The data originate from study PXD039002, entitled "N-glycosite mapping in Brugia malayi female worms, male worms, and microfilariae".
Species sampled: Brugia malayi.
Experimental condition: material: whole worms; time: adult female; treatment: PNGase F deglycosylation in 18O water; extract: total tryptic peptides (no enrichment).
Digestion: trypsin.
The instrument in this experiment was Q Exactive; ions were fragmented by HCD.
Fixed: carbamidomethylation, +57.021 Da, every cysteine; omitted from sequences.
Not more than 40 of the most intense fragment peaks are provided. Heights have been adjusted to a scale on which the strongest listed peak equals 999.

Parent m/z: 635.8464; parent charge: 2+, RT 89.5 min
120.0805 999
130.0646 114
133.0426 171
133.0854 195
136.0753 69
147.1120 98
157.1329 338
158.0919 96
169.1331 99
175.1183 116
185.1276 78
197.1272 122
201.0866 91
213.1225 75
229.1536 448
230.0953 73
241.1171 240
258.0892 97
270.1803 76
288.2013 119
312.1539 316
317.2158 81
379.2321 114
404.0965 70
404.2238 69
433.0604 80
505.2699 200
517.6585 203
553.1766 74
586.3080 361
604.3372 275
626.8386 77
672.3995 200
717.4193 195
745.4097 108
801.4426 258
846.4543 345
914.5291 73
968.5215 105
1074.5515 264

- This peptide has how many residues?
  A total of 11 residues.

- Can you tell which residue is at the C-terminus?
  Residue: arginine (R).

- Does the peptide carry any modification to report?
  Modifications to report: none.

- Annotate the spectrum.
  175.1183 → y1 +R
288.2013 → y2 +L
672.3995 → y6
801.4426 → y7 +E
914.5291 → y8 +L
1074.5515 → y9 +C
586.3080 → y10²⁺ +P
197.1272 → b2 +VP
158.0919 → y1-NH3
169.1331 → a2
626.8386 → prec-H2O²⁺
133.0426 → imm C(cam)

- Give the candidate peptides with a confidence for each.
  VPCLEALAELR, very high